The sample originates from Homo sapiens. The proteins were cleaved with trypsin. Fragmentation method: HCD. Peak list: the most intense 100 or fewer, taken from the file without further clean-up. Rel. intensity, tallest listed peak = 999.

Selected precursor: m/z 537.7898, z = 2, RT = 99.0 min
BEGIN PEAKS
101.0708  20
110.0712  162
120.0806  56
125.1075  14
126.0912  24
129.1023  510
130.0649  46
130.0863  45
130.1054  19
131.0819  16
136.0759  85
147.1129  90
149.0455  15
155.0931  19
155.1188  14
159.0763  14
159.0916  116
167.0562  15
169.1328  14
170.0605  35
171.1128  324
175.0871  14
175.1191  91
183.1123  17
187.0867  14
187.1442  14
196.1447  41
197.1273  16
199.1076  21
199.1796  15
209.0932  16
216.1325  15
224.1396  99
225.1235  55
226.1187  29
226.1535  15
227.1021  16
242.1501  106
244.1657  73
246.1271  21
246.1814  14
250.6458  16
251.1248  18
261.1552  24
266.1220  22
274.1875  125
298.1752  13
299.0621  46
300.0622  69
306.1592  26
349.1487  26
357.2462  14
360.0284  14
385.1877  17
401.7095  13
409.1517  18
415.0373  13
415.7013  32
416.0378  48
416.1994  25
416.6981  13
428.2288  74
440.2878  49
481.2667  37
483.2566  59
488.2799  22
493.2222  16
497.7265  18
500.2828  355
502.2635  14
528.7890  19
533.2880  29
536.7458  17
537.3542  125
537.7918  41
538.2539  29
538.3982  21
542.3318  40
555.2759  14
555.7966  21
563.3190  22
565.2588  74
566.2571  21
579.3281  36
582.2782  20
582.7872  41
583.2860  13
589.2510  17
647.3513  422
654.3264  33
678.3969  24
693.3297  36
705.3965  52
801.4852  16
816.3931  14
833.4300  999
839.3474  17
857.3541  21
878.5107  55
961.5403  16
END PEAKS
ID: [Acetyl]-AKWFPEVR
Confidence: confident, 99%
Mods: acetylation on the N-terminus
Elemental formula: C52H75N13O12
Theoretical neutral mass: 1073.5658 Da
Explained intensity: 46%
Bonds covered: 6 of 7
Source protein: Ras-related C3 botulinum toxin substrate 2 (RAC2, P15153)
Precursor neutral mass: 1073.565 Da
Order not fixed by the main ion series: P5-E6
Peak annotations: immonium F at 120.0806, immonium W at 159.0916, y1 at 175.1191, int PE-CO at 199.1076, int PE-H2O at 209.0932, b2-H2O at 224.1396, b2-NH3 at 225.1235, int PE at 227.1021, b2 at 242.1501, y4²⁺ at 250.6458, y2 at 274.1875, b3 at 428.2288, y7²⁺ at 481.2667, y4-NH3 at 483.2566, y4 at 500.2828, p-H2O²⁺ at 528.7890, p²⁺ at 537.7918, y5 at 647.3513, y6 at 833.4300